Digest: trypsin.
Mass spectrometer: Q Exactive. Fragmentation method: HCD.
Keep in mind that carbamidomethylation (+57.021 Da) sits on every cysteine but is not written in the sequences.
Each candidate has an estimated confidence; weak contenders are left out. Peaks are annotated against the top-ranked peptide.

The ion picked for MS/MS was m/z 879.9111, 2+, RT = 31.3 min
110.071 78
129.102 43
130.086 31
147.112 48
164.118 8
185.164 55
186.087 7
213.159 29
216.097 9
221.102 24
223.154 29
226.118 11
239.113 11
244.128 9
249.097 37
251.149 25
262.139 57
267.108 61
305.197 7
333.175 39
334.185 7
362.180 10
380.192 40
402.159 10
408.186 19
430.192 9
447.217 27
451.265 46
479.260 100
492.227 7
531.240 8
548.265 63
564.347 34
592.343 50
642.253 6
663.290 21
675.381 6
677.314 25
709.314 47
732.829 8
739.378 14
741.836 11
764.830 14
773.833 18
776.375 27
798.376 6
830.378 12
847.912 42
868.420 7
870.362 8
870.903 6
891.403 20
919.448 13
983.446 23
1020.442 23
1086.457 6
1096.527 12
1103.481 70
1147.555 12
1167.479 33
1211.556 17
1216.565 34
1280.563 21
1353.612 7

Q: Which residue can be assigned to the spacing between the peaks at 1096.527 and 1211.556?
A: The step is 115.029; aspartate (D) has residue mass 115.027 and matches it.

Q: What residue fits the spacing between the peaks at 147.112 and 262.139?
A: Subtraction gives 115.027, which matches the residue mass of aspartate (D) (115.027).

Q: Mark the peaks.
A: 110.071 = imm. H, 129.102 = y1-H2O+, 130.086 = y1-NH3+, 147.112 = y1+, 185.164 = a2+, 186.087 = internal NA, 213.159 = b2+, 216.097 = internal TN, 223.154 = internal HI-CO, 239.113 = internal EH-CO, 244.128 = y2-H2O+, 249.097 = internal EH-H2O, 251.149 = internal HI, 262.139 = y2+, 267.108 = internal EH, 333.175 = y3+, 362.180 = internal IEH-H2O, 380.192 = internal IEH, 402.159 = internal DTNA, 430.192 = y4-NH3+, 447.217 = y4+, 451.265 = a4+, 479.260 = b4+, 492.227 = b8++, 531.240 = y5-NH3+, 548.265 = y5+, 564.347 = a5+, 592.343 = b5+, 663.290 = y6+, 675.381 = b6-CH4SO+, 677.314 = y12-CH4SO++, 709.314 = y12++, 739.378 = b6+, 741.836 = y13-CH4SO++, 764.830 = y13-H2O++, 773.833 = y13++, 776.375 = y7+, 798.376 = y14-CH4SO++, 830.378 = y14++, 847.912 = precursor-CH4SO++, 868.420 = b7+, 870.903 = precursor-H2O++, 891.403 = y8+, 919.448 = b8-CH4SO+, 983.446 = b8+, 1020.442 = y9+, 1096.527 = b9+, 1103.481 = y10-CH4SO+, 1147.555 = b10-CH4SO+, 1167.479 = y10+, 1211.556 = b10+, 1216.565 = y11-CH4SO+, 1280.563 = y11+

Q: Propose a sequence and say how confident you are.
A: VIEHIM[Oxidation]EDLDTNADK, probability 99%